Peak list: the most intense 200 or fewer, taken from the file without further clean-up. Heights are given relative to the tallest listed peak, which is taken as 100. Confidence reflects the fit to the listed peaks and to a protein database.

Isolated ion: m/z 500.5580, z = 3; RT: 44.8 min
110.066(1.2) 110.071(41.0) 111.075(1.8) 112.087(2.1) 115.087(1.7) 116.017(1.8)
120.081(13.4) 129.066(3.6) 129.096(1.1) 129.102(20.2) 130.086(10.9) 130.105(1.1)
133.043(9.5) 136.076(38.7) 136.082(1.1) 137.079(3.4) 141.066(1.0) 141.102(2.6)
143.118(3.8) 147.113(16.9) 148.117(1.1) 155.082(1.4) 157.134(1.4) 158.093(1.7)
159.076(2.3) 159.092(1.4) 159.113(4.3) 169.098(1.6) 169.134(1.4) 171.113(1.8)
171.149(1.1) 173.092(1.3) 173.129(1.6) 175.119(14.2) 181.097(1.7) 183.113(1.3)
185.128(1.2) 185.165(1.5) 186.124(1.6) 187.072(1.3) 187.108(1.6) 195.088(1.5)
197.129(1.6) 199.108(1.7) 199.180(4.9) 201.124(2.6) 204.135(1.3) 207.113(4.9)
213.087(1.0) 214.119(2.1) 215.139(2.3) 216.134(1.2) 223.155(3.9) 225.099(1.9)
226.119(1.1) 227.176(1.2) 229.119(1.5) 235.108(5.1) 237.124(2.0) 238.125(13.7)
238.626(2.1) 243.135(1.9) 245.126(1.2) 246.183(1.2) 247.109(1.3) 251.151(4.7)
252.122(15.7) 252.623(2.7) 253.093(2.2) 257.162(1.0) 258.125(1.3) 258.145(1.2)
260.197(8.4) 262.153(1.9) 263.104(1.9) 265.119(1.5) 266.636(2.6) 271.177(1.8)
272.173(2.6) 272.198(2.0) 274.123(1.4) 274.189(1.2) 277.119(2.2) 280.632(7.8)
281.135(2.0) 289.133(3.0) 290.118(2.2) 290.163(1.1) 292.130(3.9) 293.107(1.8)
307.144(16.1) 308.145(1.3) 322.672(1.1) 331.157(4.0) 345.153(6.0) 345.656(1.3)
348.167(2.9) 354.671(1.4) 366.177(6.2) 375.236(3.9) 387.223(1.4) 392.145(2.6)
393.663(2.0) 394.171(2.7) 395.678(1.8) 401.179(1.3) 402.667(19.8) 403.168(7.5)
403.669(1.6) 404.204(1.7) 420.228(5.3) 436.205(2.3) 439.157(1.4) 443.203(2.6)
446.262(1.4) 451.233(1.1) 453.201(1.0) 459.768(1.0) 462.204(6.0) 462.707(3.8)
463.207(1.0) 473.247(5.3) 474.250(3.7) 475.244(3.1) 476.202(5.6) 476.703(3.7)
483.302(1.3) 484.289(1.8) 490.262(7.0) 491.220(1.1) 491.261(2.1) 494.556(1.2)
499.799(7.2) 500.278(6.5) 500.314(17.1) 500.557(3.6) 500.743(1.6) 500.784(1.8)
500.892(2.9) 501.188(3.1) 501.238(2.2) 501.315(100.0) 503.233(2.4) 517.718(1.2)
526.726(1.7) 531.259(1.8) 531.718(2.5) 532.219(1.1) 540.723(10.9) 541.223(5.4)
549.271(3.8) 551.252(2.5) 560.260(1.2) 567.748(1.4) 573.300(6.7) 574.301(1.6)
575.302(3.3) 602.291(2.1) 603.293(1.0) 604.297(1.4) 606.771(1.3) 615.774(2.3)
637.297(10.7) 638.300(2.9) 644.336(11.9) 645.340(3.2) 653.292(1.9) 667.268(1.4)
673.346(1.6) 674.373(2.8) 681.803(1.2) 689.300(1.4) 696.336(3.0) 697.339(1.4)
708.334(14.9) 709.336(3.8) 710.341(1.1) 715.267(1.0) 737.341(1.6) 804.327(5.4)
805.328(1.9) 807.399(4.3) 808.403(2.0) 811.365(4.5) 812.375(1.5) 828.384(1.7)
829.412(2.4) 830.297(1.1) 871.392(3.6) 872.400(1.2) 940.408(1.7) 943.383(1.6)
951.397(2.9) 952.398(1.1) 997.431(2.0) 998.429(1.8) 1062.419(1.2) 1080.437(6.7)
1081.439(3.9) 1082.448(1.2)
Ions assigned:
Imm-H 110.071
Imm-H 13C 111.075
Imm-F 120.081
y1-H2O 129.102
y1-NH3 130.086
y1-H2O 13C 130.105
Imm-C(cam) 133.043
y1 147.113
y1 13C 148.117
int(GE-CO) 159.076
int(GE) 187.072
int(HG) 195.088
int(LD-CO) 201.124
int(EI-CO) 215.139
a2 223.155
int(DH-CO) 225.099
int(LD) 229.119
int(DF-CO) 235.108
int(EI) 243.135
b2 251.151
b4²⁺ 252.122
b4²⁺ 13C 252.623
int(DH) 253.093
int(DF) 263.104
int(IC(cam)) 274.123
int(FE) 277.119
b5²⁺ 280.632
b5²⁺ 13C 281.135
y2-H2O 289.133
y2-NH3 290.118
y2 307.144
y2 13C 308.145
b6²⁺ 345.153
b6²⁺ 13C 345.656
b3-H2O 348.167
b3 366.177
int(EDF) 392.145
b7-H2O²⁺ 393.663
b7²⁺ 402.667
b7²⁺ 13C 403.168
b7²⁺ 13C2 403.669
y3 420.228
int(DHGE) 439.157
a4 475.244
b8²⁺ 476.202
b8²⁺ 13C 476.703
prec-H2O³⁺ 494.556
prec³⁺ 500.557
prec³⁺ 13C 500.892
b4 503.233
y4-H2O 531.259
b9-H2O²⁺ 531.718
b9-H2O²⁺ 13C 532.219
b9²⁺ 540.723
b9²⁺ 13C 541.223
y4 549.271
b5 560.260
y9²⁺ 567.748
y11²⁺ 681.803
b6 689.300
y5 696.336
y5 13C 697.339
b7 804.327
b7 13C 805.328
y6 811.365
y6 13C 812.375
y7 940.408
b8 951.397
b8 13C 952.398
y8 997.431
y8 13C 998.429
b9-H2O 1062.419
b9 1080.437
b9 13C 1081.439
b9 13C2 1082.448
ID: HLDHGEDFEIC(cam)K (0.99)
Modified residues: carbamidomethylation on C11; Elemental formula: C64H94N18O22S; Monoisotopic mass: 1498.6511 Da; Mass error: +0.7 ppm; Share of listed intensity explained: 42%; Backbone bonds with an ion: 11 of 11; Taxon: Dehalobacter restrictus

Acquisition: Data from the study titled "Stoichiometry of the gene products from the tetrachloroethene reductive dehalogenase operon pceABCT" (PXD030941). The sample under study is from Dehalobacter restrictus. Cleaved with trypsin. Precursors were fragmented using HCD; instrument: Orbitrap Exploris 480.